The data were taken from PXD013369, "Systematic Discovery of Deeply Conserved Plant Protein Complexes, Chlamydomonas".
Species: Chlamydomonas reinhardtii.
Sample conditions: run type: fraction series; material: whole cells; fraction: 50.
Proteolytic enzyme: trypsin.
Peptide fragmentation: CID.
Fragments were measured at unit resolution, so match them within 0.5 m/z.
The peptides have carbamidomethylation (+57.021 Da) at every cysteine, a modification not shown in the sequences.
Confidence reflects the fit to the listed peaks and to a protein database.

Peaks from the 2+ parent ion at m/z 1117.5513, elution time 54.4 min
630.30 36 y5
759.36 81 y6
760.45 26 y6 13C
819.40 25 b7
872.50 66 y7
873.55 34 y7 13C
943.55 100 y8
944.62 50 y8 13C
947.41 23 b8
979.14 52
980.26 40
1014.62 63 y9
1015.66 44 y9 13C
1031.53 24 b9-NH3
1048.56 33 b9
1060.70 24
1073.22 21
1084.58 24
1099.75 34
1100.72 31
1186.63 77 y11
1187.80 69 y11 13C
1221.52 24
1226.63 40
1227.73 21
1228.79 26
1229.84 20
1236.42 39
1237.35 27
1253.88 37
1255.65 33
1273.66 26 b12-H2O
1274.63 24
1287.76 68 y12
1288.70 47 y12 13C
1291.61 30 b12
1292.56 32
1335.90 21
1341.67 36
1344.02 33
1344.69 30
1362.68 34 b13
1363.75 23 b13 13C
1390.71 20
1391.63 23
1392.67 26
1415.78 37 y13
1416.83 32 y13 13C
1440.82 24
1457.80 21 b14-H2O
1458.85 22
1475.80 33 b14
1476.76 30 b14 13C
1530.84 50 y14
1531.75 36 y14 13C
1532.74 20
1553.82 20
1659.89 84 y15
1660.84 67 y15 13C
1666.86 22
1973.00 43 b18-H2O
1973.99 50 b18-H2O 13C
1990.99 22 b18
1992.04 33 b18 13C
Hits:
  FAENIEDQTATAAIEWTVPK (99%)
Modifications: none | Molecular formula: C100H152N24O34 | Calculated mass: 2233.0903 Da | Intensity explained: 64% | Cleavages seen: 11 of 19 | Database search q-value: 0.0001 | Taxon: Chlamydomonas reinhardtii | Observed mass: 2233.088 Da | Order not shown by the fragments: F1-I5, A10-T11, W16-V18, P19-K20